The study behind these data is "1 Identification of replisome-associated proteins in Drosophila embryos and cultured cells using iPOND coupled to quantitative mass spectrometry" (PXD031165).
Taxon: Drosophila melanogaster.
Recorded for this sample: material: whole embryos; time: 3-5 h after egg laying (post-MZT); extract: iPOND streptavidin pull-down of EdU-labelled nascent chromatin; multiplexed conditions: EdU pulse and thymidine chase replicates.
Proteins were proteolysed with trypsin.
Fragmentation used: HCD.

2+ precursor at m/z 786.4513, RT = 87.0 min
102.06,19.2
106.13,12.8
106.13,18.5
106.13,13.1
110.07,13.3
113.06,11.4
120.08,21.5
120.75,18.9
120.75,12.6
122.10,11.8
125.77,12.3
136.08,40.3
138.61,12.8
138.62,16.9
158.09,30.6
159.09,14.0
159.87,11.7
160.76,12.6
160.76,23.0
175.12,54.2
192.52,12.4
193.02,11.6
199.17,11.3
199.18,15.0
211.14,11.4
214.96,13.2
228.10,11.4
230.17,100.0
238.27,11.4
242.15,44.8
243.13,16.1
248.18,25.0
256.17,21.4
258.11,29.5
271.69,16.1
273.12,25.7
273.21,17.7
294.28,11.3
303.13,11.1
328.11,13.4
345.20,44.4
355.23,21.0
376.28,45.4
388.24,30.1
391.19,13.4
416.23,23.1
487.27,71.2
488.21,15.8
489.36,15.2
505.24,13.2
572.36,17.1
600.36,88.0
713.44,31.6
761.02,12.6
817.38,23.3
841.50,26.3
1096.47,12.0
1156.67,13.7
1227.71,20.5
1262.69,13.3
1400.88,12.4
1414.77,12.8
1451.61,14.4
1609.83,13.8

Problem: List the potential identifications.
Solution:
  (+229.16)-DAALLQLLNSER (0.99)

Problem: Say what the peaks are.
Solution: 175.12 (y1), 391.19 (y3), 505.24 (y4), 1156.67 (y10), 1227.71 (y11), 345.20 (b1), 416.23 (b2), 487.27 (b3), 600.36 (b4), 713.44 (b5), 841.50 (b6), 158.09 (y1-NH3), 488.21 (y4-NH3), 388.24 (a2), 572.36 (a4), 256.17 (AAL internal), 355.23 (LLQ internal), 102.06 (immonium E), 230.17 (tag ion)

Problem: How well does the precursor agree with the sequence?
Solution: The computed m/z is 786.4514; the error is therefore -0.1 ppm.

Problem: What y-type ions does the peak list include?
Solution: y1, y3, y4, y10 and y11.